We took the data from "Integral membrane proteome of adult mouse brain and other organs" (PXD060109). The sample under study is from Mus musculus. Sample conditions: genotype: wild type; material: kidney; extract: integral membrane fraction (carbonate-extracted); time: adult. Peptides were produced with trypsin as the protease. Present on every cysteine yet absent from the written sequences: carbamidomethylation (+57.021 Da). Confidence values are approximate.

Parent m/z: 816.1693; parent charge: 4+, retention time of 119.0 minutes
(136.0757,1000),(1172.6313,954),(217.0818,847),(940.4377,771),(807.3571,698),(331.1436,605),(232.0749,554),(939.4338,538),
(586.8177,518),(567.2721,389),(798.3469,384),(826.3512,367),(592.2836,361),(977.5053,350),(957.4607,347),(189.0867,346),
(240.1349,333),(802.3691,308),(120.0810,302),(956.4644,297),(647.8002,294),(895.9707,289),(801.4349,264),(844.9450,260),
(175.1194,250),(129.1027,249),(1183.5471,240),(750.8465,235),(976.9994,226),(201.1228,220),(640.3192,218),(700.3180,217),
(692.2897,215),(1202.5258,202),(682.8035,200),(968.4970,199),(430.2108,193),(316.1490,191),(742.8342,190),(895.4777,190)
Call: SEVTFTTPAVYIYTSGTTGLPK[+27.9949]AATINHHR
Est. probability: 0.25
Lower-ranked matches: SEVTFTTPAVYIYTSGTTGLPKAAT[+27.9949]INHHR (confidence 0.10)
Too few site-determining ions to place the modification firmly.
Measured neutral mass: 3260.648 Da
Matched peaks (best match):
136.0757	imm(Y)
1172.6313	y10
217.0818	b2
586.8177	y10^2
977.5053	y18^2 iso1
189.0867	a2
120.0810	imm(F)
801.4349	y15^2
844.9450	y16^2
175.1194	y1
976.9994	y18^2
968.4970	y18-NH3^2
316.1490	b3
895.4777	y17^2